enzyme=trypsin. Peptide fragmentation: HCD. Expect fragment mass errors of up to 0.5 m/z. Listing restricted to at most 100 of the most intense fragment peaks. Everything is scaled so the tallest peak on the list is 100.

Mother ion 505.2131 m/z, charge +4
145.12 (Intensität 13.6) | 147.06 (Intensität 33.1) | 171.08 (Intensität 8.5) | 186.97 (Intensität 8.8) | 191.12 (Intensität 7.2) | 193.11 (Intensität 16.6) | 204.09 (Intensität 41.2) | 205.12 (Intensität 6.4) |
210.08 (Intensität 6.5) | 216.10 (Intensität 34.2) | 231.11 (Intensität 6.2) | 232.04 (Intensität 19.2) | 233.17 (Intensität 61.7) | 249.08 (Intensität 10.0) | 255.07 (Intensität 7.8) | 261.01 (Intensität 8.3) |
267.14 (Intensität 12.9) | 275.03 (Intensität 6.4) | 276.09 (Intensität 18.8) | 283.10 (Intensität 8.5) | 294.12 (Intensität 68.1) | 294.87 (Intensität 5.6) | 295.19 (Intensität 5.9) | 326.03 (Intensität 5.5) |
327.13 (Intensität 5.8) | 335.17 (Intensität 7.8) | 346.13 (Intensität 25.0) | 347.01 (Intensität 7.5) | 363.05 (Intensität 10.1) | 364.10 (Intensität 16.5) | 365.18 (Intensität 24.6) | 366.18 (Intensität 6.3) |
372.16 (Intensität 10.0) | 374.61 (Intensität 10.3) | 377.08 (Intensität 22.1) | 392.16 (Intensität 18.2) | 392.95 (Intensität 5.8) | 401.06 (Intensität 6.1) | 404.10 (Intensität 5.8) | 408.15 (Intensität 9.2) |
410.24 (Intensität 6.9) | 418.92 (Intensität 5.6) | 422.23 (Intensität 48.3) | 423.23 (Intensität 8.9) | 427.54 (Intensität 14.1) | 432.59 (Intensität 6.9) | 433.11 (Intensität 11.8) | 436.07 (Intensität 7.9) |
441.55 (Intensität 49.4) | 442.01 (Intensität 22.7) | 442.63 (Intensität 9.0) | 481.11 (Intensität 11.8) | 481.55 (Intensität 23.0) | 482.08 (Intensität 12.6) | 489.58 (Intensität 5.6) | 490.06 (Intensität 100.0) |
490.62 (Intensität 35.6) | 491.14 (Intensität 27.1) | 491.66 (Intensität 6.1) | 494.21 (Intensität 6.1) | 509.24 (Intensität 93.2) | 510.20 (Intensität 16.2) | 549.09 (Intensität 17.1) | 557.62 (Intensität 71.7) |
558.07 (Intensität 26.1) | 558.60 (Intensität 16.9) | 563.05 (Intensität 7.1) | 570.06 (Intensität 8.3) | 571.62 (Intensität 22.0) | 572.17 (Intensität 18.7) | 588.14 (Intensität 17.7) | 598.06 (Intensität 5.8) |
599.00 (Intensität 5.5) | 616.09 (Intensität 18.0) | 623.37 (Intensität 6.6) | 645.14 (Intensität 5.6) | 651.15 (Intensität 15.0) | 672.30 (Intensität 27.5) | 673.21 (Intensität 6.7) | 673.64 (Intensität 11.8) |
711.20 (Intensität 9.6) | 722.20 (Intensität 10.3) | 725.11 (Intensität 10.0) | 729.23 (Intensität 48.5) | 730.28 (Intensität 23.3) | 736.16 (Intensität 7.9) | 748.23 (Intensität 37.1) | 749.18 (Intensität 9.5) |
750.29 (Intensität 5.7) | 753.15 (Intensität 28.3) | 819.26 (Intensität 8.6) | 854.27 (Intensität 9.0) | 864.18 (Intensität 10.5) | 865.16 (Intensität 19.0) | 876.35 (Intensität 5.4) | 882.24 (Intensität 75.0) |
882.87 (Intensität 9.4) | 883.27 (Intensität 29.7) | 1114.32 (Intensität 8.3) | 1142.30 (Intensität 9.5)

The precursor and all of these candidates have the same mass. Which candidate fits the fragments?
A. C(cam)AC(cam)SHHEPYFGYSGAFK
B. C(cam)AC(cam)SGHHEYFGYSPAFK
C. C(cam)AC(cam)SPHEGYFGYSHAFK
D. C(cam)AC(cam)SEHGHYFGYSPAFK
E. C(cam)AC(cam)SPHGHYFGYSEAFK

A, peptide C(cam)AC(cam)SHHEPYFGYSGAFK. b and y ions matched: 23 for A, 10 for B, 11 for C, 9 for D and 11 for E.

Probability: 99%
Fragment matches: 147.06 -> y1, 294.12 -> y2, 365.18 -> y3, 422.23 -> y4, 509.24 -> y5, 255.07 -> y5^2, 672.30 -> y6, 729.23 -> y7, 876.35 -> y8, 232.04 -> b2, 392.16 -> b3, 616.09 -> b5, 753.15 -> b6, 377.08 -> b6^2, 882.24 -> b7, 441.55 -> b7^2, 490.06 -> b8^2, 1142.30 -> b9, 571.62 -> b9^2, 645.14 -> b10^2, 673.64 -> b11^2, 276.09 -> y2-18, 404.10 -> y4-18, 598.06 -> b5-18, 481.11 -> b8-18^2, 204.09 -> a2, 364.10 -> a3, 588.14 -> a5, 366.18 -> y3 M+1, 423.23 -> y4 M+1, 510.20 -> y5 M+1, 673.21 -> y6 M+1, 730.28 -> y7 M+1